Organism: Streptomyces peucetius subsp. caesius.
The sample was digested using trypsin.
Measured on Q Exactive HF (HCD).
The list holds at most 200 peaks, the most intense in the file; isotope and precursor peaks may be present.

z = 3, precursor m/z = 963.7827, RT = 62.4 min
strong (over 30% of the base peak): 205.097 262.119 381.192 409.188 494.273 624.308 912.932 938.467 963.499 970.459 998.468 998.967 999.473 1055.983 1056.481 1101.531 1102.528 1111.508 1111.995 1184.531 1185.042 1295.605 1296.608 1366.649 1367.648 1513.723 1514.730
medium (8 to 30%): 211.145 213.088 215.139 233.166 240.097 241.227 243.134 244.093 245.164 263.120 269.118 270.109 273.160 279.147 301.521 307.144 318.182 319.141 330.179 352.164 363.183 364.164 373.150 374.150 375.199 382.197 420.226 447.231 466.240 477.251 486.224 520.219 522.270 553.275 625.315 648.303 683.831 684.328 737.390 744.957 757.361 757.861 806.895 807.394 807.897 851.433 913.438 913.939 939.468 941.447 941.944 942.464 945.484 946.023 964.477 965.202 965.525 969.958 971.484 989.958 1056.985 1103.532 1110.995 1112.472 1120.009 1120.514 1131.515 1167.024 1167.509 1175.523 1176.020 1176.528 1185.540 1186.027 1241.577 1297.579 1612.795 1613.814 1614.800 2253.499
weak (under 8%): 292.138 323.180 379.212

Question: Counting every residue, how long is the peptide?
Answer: 27 residues.

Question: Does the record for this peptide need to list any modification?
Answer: Yes, record carbamidomethylation on H17.

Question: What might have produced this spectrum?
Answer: GFGFIEQDGGGPDVFAH[Carbamidomethyl]YSNIASSGFR (confidence 0.90)

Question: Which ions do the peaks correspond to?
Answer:
y3 379.212
y4 466.240
y5 553.275
y6 624.308
y7 737.390
y8 851.433
y9 938.467
y10 1101.531
y11 1295.605
y11²⁺ 648.303
y12 1366.649
y12²⁺ 683.831
y13 1513.723
y13²⁺ 757.361
y14 1612.795
y14²⁺ 806.895
y16²⁺ 912.932
y17²⁺ 941.447
y18²⁺ 969.958
y19²⁺ 998.468
y20²⁺ 1055.983
y21²⁺ 1120.009
y22²⁺ 1184.531
b2 205.097
b3 262.119
b4 409.188
b5 522.270
y19-NH3²⁺ 989.958
y21-H2O²⁺ 1110.995
y21-NH3²⁺ 1111.508
y22-H2O²⁺ 1175.523
a4 381.192
a5 494.273
internal PD 213.088
internal IE-CO 215.139
internal IE 243.134
internal QD 244.093
internal GPD 270.109
internal GFI 318.182
internal FGF 352.164
b3 isotope 263.120
a4 isotope 382.197
y6 isotope 625.315
y12²⁺ isotope 684.328
y13²⁺ isotope 757.861
y14²⁺ isotope 807.394
y14²⁺ 2nd isotope 807.897
y16²⁺ isotope 913.438
y16²⁺ 2nd isotope 913.939
y9 isotope 939.468
y17²⁺ isotope 941.944
y18²⁺ isotope 970.459
y19²⁺ isotope 998.967
y19²⁺ 2nd isotope 999.473
y20²⁺ isotope 1056.481
y20²⁺ 2nd isotope 1056.985
y10 isotope 1102.528
y10 2nd isotope 1103.532
y21²⁺ isotope 1120.514
y22-H2O²⁺ isotope 1176.020
y22-H2O²⁺ 2nd isotope 1176.528
y22²⁺ isotope 1185.042
y22²⁺ 2nd isotope 1185.540
y11 isotope 1296.608
y12 isotope 1367.648
y13 isotope 1514.730

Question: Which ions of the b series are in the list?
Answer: b2, b3, b4 and b5.

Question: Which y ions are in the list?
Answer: y3, y4, y5, y6, y7, y8, y9, y10, y11, y12, y13, y14, y16, y17, y18, y19, y20, y21 and y22.

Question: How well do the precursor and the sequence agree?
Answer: We calculate m/z 963.7791, so the error is +3.8 ppm.